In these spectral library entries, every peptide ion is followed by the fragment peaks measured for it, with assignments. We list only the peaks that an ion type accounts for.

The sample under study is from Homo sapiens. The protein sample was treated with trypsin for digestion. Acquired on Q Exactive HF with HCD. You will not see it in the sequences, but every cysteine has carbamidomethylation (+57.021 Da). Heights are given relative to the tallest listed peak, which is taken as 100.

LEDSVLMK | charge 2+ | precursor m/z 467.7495
    102.055	20 (imm. E)
    104.053	11 (imm. M)
    129.102	55 (y1-H2O)
    130.086	35 (y1-NH3)
    147.113	61 (y1)
    215.139	100 (a2)
    243.134	33 (b2)
    260.142	5 (y2-H2O)
    278.153	46 (y2)
    284.124	24 (internal DSV-H2O)
    300.191	8 (internal SVL)
    302.134	38 (internal DSV)
    314.097	5 (internal EDS-H2O)
    332.109	5 (internal EDS)
    358.159	5 (b3)
    391.237	30 (y3)
    415.218	23 (internal DSVL)
    431.176	9 (internal EDSV)
    490.303	5 (y4)
    526.249	9 (b5-H2O)
    544.262	9 (b5)
    577.339	21 (y5)
    674.349	6 (y6-H2O)
    692.364	77 (y6)
    803.396	11 (y7-H2O)
    821.406	56 (y7)
Match confidence: near certain